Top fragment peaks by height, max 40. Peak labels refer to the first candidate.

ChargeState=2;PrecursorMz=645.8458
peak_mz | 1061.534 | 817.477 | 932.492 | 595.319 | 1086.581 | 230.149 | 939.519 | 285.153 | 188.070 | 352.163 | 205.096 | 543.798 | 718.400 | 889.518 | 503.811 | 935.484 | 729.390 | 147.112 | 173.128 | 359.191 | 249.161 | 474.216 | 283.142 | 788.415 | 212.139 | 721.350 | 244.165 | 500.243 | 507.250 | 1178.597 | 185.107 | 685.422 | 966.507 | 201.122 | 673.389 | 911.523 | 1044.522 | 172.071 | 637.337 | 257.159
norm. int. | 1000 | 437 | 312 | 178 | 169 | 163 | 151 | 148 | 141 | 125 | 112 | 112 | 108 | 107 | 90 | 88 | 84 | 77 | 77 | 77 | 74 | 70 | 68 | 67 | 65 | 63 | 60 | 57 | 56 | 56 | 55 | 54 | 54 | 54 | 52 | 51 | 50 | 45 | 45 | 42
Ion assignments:
mz,ion
205.096,y1 +W
352.163,y2 +F
718.400,y5 +RPI
932.492,y7 +DV
1061.534,y8 +E
595.319,y9 2+ +K
230.149,b2 +TK
359.191,b3 +E
474.216,b4 +D
729.390,b6 +VR
939.519,b8 +PI
1086.581,b9 +F
543.798,b9 2+
212.139,b2-H2O
911.523,a8
500.243,internal EDVR
Proposed sequence: TKEDVRPIFW (99%)
PTMs: none
Chemical formula: C61H91N15O16
Monoisotopic mass: 1289.6768 Da
Mass error: +0.2 ppm
Intensity explained: 58%
Bonds covered: 8 of 9
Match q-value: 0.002
Precursor neutral mass: 1289.677 Da

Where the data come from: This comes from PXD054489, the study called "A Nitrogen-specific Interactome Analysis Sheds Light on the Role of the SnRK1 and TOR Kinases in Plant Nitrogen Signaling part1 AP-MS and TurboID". Sample species: Arabidopsis thaliana. The sample: strain: PSB-D cell culture; material: cell suspension culture cells. Proteins were subjected to digestion with trypsin. Data were collected on Q Exactive.